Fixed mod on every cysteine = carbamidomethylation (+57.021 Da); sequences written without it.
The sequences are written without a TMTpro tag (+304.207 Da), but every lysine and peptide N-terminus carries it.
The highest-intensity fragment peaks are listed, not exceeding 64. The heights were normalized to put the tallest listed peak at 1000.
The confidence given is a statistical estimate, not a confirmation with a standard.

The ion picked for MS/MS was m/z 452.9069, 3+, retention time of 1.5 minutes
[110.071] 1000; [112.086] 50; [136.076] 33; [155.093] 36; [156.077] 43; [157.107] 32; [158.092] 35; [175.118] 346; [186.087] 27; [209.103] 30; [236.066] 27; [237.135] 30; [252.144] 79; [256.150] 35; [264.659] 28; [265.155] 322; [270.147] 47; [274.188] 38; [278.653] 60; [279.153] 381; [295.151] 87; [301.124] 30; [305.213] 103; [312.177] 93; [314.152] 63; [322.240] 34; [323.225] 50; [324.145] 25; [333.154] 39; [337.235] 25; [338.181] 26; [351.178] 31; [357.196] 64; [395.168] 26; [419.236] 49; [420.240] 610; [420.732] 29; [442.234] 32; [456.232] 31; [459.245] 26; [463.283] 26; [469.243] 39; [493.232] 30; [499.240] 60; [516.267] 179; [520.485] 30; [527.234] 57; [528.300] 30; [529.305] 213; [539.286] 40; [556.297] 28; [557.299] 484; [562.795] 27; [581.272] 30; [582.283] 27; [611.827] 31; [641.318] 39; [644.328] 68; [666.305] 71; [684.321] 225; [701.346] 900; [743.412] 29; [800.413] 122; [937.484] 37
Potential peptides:
#1 DHVGQGFHR - very strong
Precursor error: -2.2 ppm; Matched intensity: 77%; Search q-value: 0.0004; Order not fixed by the main ion series: none
Peak labels: [(110.071, "Imm-H"), (112.086, "Imm-R-NH3"), (157.107, "y1-H2O"), (158.092, "y1-NH3"), (175.118, "y1"), (186.087, "int GQ"), (237.135, "int HV"), (270.147, "b2-H2O²⁺"), (279.153, "b2²⁺"), (295.151, "y2-NH3"), (305.213, "intact tag"), (312.177, "y2"), (314.152, "y5-NH3²⁺"), (333.154, "int QGF"), (351.178, "y6²⁺"), (357.196, "b4²⁺"), (420.240, "b1"), (459.245, "y3"), (469.243, "y8²⁺"), (499.240, "y4-NH3"), (516.267, "y4"), (529.305, "a2"), (539.286, "b2-H2O"), (557.299, "b2"), (644.328, "y5"), (684.321, "y6-NH3"), (701.346, "y6"), (800.413, "y7")]

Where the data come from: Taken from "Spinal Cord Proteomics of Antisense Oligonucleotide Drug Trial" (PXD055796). Derived from Homo sapiens. Sample conditions: run type: fraction series; material: spinal cord tissue; extract: high-pH reversed-phase peptide fraction; fraction: 57. The protease here was trypsin. Measured on Orbitrap Astral (HCD).